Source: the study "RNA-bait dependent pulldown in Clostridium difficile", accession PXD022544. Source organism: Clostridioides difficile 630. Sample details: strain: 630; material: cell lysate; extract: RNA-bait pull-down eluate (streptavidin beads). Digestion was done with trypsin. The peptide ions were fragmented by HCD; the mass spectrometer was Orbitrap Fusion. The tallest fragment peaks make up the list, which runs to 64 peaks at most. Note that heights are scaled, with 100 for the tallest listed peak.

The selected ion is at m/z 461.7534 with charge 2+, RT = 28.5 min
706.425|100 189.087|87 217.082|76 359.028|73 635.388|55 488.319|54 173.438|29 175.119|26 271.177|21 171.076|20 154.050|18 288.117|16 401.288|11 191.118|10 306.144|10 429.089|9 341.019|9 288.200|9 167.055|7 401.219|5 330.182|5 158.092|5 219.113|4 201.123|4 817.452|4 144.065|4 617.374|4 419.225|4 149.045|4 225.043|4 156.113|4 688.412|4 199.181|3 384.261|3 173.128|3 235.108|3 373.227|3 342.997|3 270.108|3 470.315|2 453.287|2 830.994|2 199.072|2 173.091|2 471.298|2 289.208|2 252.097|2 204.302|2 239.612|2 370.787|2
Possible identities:
1. SEAFSIIR	99%
Modifications: none
Chemical formula: C41H67N11O13
Monoisotopic mass: 921.4920 Da
Mass error: +0.3 ppm
Intensity explained: 70%
Bond coverage: 6 of 7
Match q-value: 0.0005
From protein: Endonuclease MutS2 (mutS2, Q189Q3)
Organism: Clostridioides difficile
Order taken from the database: S1-E2
Interpreted peaks: y1 at 175.119, y2 at 288.200, y3 at 401.288, y4 at 488.319, y5 at 635.388, y6 at 706.425, b2 at 217.082, b3 at 288.117, y1-NH3 at 158.092, y2-NH3 at 271.177, y3-NH3 at 384.261, y5-H2O at 617.374, y6-H2O at 688.412, y7-H2O at 817.452, b2-H2O at 199.072, b3-H2O at 270.108, a2 at 189.087, internal SI-CO at 173.128, internal AF-CO at 191.118, internal SI at 201.123, internal AF at 219.113, internal FS at 235.108, internal AFS at 306.144